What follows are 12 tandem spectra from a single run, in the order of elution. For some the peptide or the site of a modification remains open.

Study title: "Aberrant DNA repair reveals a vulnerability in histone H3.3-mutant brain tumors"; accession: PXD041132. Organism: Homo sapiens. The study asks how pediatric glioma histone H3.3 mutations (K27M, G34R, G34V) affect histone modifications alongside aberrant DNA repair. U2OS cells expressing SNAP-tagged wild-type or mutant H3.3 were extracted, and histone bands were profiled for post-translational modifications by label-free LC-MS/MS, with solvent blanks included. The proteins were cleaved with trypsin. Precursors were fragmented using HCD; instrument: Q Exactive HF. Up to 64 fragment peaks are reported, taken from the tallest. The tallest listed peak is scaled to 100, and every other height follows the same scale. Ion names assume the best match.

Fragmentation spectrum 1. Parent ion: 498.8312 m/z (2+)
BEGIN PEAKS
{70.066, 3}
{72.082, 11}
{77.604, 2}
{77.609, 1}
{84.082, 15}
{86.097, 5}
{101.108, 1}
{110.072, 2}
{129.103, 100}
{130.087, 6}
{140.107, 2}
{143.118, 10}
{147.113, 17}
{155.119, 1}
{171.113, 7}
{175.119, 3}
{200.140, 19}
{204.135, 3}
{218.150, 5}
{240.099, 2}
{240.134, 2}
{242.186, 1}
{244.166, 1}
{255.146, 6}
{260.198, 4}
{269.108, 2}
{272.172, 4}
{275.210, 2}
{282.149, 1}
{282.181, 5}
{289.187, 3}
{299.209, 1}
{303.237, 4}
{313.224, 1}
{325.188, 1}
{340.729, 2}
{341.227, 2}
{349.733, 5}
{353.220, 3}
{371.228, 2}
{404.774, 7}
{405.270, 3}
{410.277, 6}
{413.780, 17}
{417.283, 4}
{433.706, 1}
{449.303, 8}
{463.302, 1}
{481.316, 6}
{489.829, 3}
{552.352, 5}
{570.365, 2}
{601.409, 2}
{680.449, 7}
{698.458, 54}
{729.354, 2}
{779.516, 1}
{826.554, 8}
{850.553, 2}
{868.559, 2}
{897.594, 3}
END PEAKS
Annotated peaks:
70.07 → Imm-P
72.08 → Imm-V
84.08 → Imm-K-NH3
101.11 → Imm-K
129.10 → y1-H2O+
130.09 → y1-NH3+
143.12 → a2+
147.11 → y1+
171.11 → b2+
200.14 → y2-H2O+
218.15 → y2+
282.18 → b3-NH3+
289.19 → y3+
299.21 → b3+
313.22 → internal K(prop)K
349.73 → y6++
405.27 → y7-NH3++
410.28 → internal KPK(prop)
413.78 → y7++
417.28 → y4+
449.30 → y8++
481.32 → internal AKPK(prop)
489.83 → parent-H2O++
552.35 → internal PK(prop)KAA
601.41 → y5+
698.46 → y6+
779.52 → b7+
826.55 → y7+
850.55 → b8+
897.59 → y8+
Proposed sequence: VAKPK(prop)KAAK
Chance of being right: 0.85
Other candidates: VAKPKK(prop)AAK (0.05)
Positional isomers that this scan does not fully resolve.
Modified residues: propionylation on K5
Precursor error: -1.3 ppm
Explained intensity: 81%
Cleavages seen: 8 of 8
Species: Homo sapiens

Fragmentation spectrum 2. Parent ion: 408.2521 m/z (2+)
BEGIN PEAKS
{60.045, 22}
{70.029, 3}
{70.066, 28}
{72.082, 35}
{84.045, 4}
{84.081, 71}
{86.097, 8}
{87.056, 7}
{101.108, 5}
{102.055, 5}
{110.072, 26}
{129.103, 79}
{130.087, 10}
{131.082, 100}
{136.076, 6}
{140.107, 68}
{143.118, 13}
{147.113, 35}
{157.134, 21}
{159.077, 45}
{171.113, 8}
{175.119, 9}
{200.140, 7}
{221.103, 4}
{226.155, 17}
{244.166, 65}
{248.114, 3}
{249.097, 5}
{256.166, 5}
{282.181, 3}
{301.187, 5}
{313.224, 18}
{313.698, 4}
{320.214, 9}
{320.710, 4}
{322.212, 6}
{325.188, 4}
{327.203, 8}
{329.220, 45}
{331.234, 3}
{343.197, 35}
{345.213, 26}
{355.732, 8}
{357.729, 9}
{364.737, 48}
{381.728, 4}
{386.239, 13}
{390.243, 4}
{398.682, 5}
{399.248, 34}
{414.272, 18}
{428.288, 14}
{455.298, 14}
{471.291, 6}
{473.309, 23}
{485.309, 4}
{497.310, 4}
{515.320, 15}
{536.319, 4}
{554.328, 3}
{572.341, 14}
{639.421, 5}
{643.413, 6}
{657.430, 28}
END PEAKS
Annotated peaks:
60.05 → a1+
70.07 → Imm-P
84.08 → Imm-K-NH3
101.11 → Imm-K
129.10 → y1-H2O+
130.09 → y1-NH3+
131.08 → a2+
147.11 → y1+
159.08 → b2+
226.16 → y2-H2O+
244.17 → y2+
256.17 → internal AK(prop)
313.22 → internal K(prop)K
320.21 → y5-H2O++
325.19 → b3-H2O+
327.20 → y3-H2O+
329.22 → y5++
343.20 → b3+
345.21 → y3+
355.73 → y6-H2O++
364.74 → y6++
399.25 → parent-H2O++
414.27 → internal K(prop)KT
455.30 → y4-H2O+
471.29 → b4+
473.31 → y4+
485.31 → internal AK(prop)KT
554.33 → b5-H2O+
572.34 → b5+
639.42 → y5-H2O+
657.43 → y5+
Proposed sequence: SAK(prop)KTPK
Chance of being right: 0.90
Modified residues: propionylation on K3
Precursor error: -2.0 ppm
Explained intensity: 71%
Cleavages seen: 6 of 6

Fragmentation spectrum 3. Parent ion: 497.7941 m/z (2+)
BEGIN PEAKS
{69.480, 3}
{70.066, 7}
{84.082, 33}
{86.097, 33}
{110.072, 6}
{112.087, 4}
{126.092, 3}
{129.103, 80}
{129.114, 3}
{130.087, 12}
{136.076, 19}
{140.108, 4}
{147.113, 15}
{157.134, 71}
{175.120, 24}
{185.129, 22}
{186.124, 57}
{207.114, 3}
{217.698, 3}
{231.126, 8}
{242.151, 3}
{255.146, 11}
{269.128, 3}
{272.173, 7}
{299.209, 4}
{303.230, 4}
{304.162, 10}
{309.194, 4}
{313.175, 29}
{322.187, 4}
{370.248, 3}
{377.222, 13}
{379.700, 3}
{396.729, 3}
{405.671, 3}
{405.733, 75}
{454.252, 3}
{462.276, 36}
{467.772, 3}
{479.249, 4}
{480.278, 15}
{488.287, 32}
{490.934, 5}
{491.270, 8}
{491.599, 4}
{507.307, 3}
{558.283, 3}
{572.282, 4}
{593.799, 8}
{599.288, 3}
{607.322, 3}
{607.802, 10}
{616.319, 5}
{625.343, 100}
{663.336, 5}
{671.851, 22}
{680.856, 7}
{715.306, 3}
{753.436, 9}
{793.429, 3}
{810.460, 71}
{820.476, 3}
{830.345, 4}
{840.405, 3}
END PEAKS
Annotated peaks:
84.08 → Imm-K-NH3
86.10 → Imm-L/I
110.07 → Imm-H
112.09 → Imm-R-NH3
129.11 → Imm-R
157.13 → a2+
175.12 → y1+
185.13 → b2+
186.12 → internal GK
242.15 → b3+
299.21 → internal LGK
304.16 → y2+
313.18 → y4++
322.19 → internal HK(prop)
370.25 → b4+
377.22 → y5++
396.73 → y6-H2O++
405.73 → y6++
462.28 → y7++
488.29 → y3+
507.31 → b5+
625.34 → y4+
753.44 → y5+
793.43 → y6-NH3+
810.46 → y6+
820.48 → b7+
Proposed sequence: ALGKHK(prop)ER
Chance of being right: 0.90
Modified residues: propionylation on K6
Precursor error: +1.7 ppm
Explained intensity: 68%
Cleavages seen: 7 of 7

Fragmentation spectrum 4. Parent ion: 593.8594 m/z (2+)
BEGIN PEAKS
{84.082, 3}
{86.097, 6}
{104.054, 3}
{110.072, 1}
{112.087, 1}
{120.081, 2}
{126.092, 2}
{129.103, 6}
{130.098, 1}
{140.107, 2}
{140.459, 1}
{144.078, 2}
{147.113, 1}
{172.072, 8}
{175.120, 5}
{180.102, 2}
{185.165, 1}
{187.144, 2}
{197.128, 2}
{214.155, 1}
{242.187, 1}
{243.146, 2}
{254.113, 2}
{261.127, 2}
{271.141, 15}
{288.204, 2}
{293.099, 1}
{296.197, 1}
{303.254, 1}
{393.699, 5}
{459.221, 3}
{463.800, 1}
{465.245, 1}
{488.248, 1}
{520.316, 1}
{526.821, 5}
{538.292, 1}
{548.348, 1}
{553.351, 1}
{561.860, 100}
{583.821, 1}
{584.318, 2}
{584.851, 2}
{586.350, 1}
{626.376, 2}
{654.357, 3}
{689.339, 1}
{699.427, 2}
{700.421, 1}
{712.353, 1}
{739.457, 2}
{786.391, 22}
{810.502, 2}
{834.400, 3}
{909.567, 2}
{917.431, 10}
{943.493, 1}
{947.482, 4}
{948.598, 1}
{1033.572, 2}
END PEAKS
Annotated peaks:
86.10 → Imm-L/I
104.05 → Imm-M
112.09 → Imm-R-NH3
175.12 → y1+
197.13 → b2-CH4SO+
261.13 → b2+
296.20 → b3-CH4SO+
463.80 → y8++
561.86 → parent-CH4SO++
584.85 → parent-H2O++
626.38 → y5-NH3+
739.46 → y6-NH3+
810.50 → y7-NH3+
909.57 → y8-NH3+
948.60 → b9-CH4SO+
Proposed sequence: LM(ox)VALAK(prop)GRR
Chance of being right: 0.30
Other candidates: none of these (0.70)

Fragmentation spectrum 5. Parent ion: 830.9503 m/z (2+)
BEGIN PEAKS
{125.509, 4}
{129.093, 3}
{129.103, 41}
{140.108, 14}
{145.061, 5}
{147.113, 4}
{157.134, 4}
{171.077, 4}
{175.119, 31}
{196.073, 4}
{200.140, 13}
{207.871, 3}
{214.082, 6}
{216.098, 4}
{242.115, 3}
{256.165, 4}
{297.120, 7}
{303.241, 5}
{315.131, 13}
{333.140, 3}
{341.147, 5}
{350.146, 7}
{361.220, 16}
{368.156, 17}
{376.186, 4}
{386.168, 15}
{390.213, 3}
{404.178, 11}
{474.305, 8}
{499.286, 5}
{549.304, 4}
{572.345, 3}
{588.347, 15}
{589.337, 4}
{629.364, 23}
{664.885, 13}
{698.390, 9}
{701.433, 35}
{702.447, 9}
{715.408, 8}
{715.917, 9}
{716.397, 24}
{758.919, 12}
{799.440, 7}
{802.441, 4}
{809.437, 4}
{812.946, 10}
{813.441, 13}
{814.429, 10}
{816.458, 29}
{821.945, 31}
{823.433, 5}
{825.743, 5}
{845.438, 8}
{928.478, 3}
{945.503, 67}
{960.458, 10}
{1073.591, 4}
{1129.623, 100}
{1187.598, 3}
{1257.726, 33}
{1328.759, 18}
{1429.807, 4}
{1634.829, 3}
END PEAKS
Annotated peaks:
145.06 → b2+
175.12 → y1+
200.14 → internal AK
214.08 → b3-H2O+
315.13 → b4-H2O+
333.14 → b4+
361.22 → y3+
376.19 → a5+
386.17 → b5-H2O+
404.18 → b5+
474.31 → y4+
588.35 → y5+
629.36 → y10++
664.89 → y11++
698.39 → b7-H2O+
701.43 → y6+
715.41 → y12++
716.40 → b7+
758.92 → y13++
799.44 → y7-NH3+
802.44 → y14++
816.46 → y7+
821.95 → parent-H2O++
845.44 → b8+
928.48 → y8-NH3+
945.50 → y8+
960.46 → b9+
1129.62 → y9+
1187.60 → b11+
1257.73 → y10+
1328.76 → y11+
1429.81 → y12+
Proposed sequence: GSSTAKK(prop)EDINLSVR
Chance of being right: 0.90
Modified residues: propionylation on K7
Precursor error: +4.1 ppm
Explained intensity: 72%
Cleavages seen: 13 of 14
Species: Homo sapiens

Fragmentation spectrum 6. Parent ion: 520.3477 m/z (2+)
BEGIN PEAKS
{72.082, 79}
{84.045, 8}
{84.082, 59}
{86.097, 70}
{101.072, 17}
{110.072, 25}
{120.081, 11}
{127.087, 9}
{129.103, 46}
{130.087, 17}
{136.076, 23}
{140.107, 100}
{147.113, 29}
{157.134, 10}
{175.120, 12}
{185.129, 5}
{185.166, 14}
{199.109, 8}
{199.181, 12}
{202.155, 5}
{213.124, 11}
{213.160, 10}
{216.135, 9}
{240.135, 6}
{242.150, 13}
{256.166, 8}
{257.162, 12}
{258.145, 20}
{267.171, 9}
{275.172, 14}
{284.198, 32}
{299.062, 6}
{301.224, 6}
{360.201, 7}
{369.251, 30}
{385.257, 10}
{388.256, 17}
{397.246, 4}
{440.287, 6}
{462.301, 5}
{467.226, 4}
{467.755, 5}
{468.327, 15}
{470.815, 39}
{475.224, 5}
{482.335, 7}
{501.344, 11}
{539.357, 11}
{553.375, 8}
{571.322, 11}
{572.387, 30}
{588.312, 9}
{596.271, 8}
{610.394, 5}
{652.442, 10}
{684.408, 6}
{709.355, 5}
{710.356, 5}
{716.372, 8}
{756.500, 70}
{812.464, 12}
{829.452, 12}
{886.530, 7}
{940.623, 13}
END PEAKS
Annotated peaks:
72.08 → Imm-V
84.05 → Imm-Q-NH3
84.08 → Imm-K-NH3
86.10 → Imm-L/I
101.07 → Imm-Q
129.10 → y1-H2O+
130.09 → y1-NH3+
147.11 → y1+
157.13 → internal AL-CO
185.13 → internal AL
242.15 → internal LQ
256.17 → internal K(prop)A
257.16 → y2-H2O+
258.15 → y2-NH3+
267.17 → b2-NH3+
275.17 → y2+
284.20 → b2+
369.25 → internal K(prop)K(prop)
388.26 → y3+
440.29 → internal K(prop)K(prop)A
462.30 → y7-NH3++
470.82 → y7++
482.34 → internal K(prop)ALL
501.34 → y4+
539.36 → b4+
553.38 → internal K(prop)K(prop)AL
652.44 → b5+
756.50 → y6+
940.62 → y7+
Proposed sequence: VK(prop)K(prop)ALLQK
Chance of being right: 0.90
Modified residues: propionylation on K2 and propionylation on K3
Precursor error: +0.7 ppm
Explained intensity: 61%
Cleavages seen: 6 of 7
Species: Homo sapiens

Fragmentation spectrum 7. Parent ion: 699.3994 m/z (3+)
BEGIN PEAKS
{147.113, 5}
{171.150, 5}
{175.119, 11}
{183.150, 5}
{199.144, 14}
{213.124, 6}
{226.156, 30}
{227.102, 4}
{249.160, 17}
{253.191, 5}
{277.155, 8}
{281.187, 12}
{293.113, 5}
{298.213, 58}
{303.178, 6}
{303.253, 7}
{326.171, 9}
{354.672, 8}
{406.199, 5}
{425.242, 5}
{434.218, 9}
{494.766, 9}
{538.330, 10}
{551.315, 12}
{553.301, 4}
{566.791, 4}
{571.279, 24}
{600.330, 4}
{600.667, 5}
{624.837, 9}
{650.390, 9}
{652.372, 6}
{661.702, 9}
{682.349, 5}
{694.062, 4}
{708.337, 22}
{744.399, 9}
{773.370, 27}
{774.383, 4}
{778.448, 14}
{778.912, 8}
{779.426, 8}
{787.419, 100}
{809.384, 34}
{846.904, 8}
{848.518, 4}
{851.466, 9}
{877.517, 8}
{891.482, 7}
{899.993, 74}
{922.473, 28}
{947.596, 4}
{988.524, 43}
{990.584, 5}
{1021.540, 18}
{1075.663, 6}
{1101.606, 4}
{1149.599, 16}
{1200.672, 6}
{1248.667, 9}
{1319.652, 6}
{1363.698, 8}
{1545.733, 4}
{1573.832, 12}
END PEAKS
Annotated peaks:
175.12 → y1+
226.16 → internal PK
281.19 → b2-NH3+
298.21 → b2+
303.18 → y2+
326.17 → internal PID
354.67 → y5++
425.24 → internal PIDV
434.22 → y3+
538.33 → b9++
553.30 → internal PIDVQ
566.79 → y9-NH3++
571.28 → y4+
600.33 → y15+++
600.67 → y15+++ isotope
624.84 → y10++
650.39 → internal PKPIDV
652.37 → internal PIDVQV
661.70 → y16+++
682.35 → y11++
708.34 → y5+
778.91 → y13-NH3++
787.42 → y13++
809.38 → y6+
848.52 → b7+
851.47 → y14++
891.48 → y15-NH3++
899.99 → y15++
922.47 → y7+
947.60 → b8+
1021.54 → y8+
1075.66 → b9+
1149.60 → y9+
1248.67 → y10+
1363.70 → y11+
1573.83 → y13+
Proposed sequence: LK(prop)PKPIDVQVITHHMQR
Chance of being right: 0.90
Modified residues: propionylation on K2
Precursor error: +1.9 ppm
Explained intensity: 70%
Cleavages seen: 15 of 16
Species: Homo sapiens

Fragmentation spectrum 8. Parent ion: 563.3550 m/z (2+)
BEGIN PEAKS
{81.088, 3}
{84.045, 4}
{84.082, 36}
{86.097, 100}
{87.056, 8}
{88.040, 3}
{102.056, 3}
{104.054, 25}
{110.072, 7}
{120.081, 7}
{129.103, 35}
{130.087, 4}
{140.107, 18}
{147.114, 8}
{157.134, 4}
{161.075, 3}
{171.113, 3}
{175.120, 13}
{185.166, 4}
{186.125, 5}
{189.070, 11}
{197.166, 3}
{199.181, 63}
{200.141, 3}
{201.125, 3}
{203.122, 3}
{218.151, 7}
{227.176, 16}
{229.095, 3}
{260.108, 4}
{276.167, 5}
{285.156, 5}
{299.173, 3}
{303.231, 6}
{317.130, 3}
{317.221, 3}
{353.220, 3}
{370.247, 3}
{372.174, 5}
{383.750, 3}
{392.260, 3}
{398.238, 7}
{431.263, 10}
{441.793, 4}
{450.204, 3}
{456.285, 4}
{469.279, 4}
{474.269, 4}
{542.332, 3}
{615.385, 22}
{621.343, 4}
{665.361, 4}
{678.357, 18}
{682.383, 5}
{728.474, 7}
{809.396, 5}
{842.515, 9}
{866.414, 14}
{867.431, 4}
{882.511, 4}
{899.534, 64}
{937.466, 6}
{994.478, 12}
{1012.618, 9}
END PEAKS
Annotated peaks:
84.08 → Imm-K-NH3
86.10 → Imm-L/I
87.06 → Imm-N
129.10 → y1-H2O+
130.09 → y1-NH3+
147.11 → y1+
171.11 → internal LG
199.18 → a2+
200.14 → y2-H2O+
201.13 → y2-NH3+
218.15 → y2+
227.18 → b2+
285.16 → internal LGN
299.17 → internal K(prop)N
317.22 → y3+
370.25 → a4+
398.24 → b4+
431.26 → y4+
469.28 → internal GNIK(prop)
615.39 → y5+
728.47 → y6+
842.52 → y7+
882.51 → y8-NH3+
899.53 → y8+
1012.62 → y9+
Proposed sequence: LLGNIK(prop)NVAK
Chance of being right: 0.90
Modified residues: propionylation on K6
Precursor error: +3.3 ppm
Explained intensity: 65%
Cleavages seen: 9 of 9
Species: Homo sapiens

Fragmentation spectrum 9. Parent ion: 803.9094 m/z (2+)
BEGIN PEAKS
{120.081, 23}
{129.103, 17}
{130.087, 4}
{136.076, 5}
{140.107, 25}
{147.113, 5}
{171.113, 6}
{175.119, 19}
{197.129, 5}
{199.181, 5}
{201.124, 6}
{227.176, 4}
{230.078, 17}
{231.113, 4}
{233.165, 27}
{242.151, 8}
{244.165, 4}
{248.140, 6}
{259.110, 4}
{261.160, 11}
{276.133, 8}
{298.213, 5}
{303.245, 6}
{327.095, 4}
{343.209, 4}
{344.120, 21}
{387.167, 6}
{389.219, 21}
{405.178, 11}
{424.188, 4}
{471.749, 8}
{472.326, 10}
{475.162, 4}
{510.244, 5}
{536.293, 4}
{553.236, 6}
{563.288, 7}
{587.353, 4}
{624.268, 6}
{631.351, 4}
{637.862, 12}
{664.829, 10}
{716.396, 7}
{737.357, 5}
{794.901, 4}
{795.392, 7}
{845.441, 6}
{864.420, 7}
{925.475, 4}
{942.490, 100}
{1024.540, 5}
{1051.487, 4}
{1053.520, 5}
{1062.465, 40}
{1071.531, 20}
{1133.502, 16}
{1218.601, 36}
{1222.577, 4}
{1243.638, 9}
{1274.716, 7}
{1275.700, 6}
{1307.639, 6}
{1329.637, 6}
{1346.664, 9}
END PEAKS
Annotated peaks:
120.08 → Imm-F
175.12 → y1+
233.17 → a2+
242.15 → internal IQ
248.14 → internal QF-CO
261.16 → b2+
276.13 → internal QF
298.21 → internal IK(prop)
387.17 → internal QFE-H2O
389.22 → b3+
405.18 → internal QFE
471.75 → y7++
472.33 → y3+
536.29 → b4+
587.35 → y4+
664.83 → y10-H2O++
716.40 → y5+
794.90 → parent-H2O++
795.39 → parent-NH3++
845.44 → y6+
942.49 → y7+
1053.52 → y8-H2O+
1071.53 → y8+
1218.60 → y9+
1329.64 → y10-NH3+
1346.66 → y10+
Proposed sequence: FIQFEPEEDIK(prop)R
Chance of being right: 0.90
Modified residues: propionylation on K11
Precursor error: +0.2 ppm
Explained intensity: 55%
Cleavages seen: 9 of 11
Species: Homo sapiens

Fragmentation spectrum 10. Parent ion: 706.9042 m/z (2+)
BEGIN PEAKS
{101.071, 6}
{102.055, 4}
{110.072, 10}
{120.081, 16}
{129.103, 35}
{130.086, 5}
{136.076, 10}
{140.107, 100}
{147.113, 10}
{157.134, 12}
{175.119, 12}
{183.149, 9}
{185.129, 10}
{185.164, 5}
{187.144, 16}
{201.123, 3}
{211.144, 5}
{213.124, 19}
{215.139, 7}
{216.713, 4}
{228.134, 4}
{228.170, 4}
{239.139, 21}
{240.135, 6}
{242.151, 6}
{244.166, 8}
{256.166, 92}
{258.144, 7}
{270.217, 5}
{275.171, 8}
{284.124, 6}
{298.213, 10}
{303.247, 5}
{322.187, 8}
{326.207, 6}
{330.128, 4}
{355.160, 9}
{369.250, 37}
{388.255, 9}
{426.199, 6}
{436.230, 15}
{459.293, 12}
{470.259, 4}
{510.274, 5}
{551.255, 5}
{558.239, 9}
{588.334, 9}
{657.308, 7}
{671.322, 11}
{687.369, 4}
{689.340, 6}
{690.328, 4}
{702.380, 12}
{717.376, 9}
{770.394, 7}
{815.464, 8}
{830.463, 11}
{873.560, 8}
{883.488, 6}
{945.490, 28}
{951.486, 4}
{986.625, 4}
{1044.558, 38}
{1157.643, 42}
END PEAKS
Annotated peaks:
101.07 → Imm-Q
102.06 → Imm-E
129.10 → y1-H2O+
130.09 → y1-NH3+
147.11 → y1+
157.13 → internal AL-CO
185.13 → internal AL
228.17 → a2+
239.14 → b2-NH3+
242.15 → internal LQ
256.17 → b2+
258.14 → y2-NH3+
270.22 → internal K(prop)L-CO
275.17 → y2+
298.21 → internal K(prop)L
330.13 → internal EEA
369.25 → b3+
388.26 → y3+
459.29 → y4+
588.33 → y5+
717.38 → y6+
830.46 → y7+
945.49 → y8+
1044.56 → y9+
1157.64 → y10+
Proposed sequence: AK(prop)LVDLEEALQK
Chance of being right: 0.90
Modified residues: propionylation on K2
Precursor error: +1.1 ppm
Explained intensity: 52%
Cleavages seen: 10 of 11
Species: Homo sapiens

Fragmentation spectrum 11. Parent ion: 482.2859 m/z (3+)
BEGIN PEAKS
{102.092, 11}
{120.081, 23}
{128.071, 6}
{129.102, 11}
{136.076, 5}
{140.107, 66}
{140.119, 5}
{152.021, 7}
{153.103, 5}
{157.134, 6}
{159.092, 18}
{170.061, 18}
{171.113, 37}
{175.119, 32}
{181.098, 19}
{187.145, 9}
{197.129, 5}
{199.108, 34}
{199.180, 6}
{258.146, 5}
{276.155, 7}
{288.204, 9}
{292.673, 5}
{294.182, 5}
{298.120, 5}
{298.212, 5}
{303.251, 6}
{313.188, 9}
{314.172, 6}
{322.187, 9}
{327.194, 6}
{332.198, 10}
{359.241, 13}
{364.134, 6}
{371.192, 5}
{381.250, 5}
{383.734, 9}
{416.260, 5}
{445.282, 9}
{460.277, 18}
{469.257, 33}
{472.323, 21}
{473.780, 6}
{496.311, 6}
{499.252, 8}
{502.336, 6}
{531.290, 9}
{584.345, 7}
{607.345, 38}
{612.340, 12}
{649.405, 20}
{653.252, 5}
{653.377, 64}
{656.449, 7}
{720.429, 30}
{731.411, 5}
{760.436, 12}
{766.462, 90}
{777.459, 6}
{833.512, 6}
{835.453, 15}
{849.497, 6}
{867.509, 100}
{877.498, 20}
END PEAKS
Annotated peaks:
120.08 → Imm-F
129.10 → y1-H2O+
258.15 → y2-H2O+
276.16 → y2+
313.19 → b3+
460.28 → y3+
499.25 → b5+
584.35 → a6+
607.35 → y4+
612.34 → b6+
720.43 → y5+
833.51 → y6+
Proposed sequence: GAK(prop)EGIILFK(prop)EK
Chance of being right: 0.90
Modified residues: propionylation on K3 and propionylation on K10
Precursor error: +1.5 ppm
Explained intensity: 17%
Cleavages seen: 7 of 11
Species: Homo sapiens

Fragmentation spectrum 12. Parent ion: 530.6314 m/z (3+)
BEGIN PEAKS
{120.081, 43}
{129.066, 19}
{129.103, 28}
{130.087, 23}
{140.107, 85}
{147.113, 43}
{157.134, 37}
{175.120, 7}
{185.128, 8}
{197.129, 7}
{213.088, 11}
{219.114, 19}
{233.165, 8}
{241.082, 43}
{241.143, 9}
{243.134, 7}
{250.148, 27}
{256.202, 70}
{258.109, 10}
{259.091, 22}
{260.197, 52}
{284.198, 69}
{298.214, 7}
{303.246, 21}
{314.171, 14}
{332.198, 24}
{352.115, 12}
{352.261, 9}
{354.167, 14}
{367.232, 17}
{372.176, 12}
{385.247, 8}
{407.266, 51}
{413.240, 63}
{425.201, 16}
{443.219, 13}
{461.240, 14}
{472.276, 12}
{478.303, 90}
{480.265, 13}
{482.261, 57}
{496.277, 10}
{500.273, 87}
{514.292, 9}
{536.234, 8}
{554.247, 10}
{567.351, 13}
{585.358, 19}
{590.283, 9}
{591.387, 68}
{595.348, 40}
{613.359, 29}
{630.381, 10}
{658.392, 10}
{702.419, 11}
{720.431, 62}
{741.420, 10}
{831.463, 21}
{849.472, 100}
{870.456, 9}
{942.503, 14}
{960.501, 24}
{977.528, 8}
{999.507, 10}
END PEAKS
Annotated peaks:
120.08 → Imm-F
129.10 → y1-H2O+
130.09 → y1-NH3+
147.11 → y1+
157.13 → a1+
185.13 → b1+
219.11 → internal AF
241.08 → internal EE-H2O
243.13 → internal EI
256.20 → a2+
258.11 → internal QE
259.09 → internal EE
260.20 → y2+
284.20 → b2+
314.17 → internal EIA
332.20 → internal IAF
354.17 → internal EEI-H2O
372.18 → internal EEI
385.25 → a3+
407.27 → y3+
413.24 → b3+
461.24 → internal EIAF
472.28 → a4+
478.30 → y4+
480.27 → y8-H2O++
482.26 → b4-H2O+
500.27 → b4+
585.36 → a5+
591.39 → y5+
595.35 → b5-H2O+
613.36 → b5+
702.42 → y6-H2O+
720.43 → y6+
741.42 → b6+
831.46 → y7-H2O+
849.47 → y7+
870.46 → b7+
960.50 → y8-NH3+
977.53 → y8+
999.51 → b8+
Proposed sequence: (prop)-KVESLQEEIAFLK
Chance of being right: 0.75
Other candidates: K(prop)VESLQEEIAFLK (0.15)
Positional isomers that this scan does not fully resolve.
Species: Homo sapiens